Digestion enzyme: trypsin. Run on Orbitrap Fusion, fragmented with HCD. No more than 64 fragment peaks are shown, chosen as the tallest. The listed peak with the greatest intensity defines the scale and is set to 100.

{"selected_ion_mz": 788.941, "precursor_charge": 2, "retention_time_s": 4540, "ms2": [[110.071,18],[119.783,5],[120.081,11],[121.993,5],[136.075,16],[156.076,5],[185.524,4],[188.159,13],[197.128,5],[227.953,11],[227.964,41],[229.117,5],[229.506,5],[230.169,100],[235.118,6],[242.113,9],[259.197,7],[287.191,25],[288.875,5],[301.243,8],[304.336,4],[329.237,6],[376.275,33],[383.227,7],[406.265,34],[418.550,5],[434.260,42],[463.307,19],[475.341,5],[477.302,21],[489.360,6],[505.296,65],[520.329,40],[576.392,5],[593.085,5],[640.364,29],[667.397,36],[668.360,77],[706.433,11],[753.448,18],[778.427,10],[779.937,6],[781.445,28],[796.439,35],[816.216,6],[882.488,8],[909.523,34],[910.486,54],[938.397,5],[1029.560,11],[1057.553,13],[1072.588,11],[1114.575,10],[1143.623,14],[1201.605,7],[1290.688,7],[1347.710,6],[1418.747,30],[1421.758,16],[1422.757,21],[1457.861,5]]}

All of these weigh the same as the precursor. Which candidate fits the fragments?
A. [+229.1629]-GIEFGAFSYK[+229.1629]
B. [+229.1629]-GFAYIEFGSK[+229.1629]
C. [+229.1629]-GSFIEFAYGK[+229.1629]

Select B ([+229.1629]-GFAYIEFGSK[+229.1629]). b and y ions matched to peaks: 4 for A, 18 for B and 6 for C.

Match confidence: 0.99
Fragment assignments: y1 376.275, y2 463.307, y3 520.329, y4 667.397, y5 796.439, y6 909.523, y7 1072.588, y8 1143.623, y9 1290.688, b1 287.191, b2 434.260, b3 505.296, b4 668.360, b5 781.445, b6 910.486, b7 1057.553, b8 1114.575, b9 1201.605, y5-H2O 778.427, a1 259.197, a2 406.265, a3 477.302, a4 640.364, a5 753.448, a6 882.488, a7 1029.560, precursor-H2O++ 779.937, imm. F 120.081, imm. Y 136.075, whole tag 230.169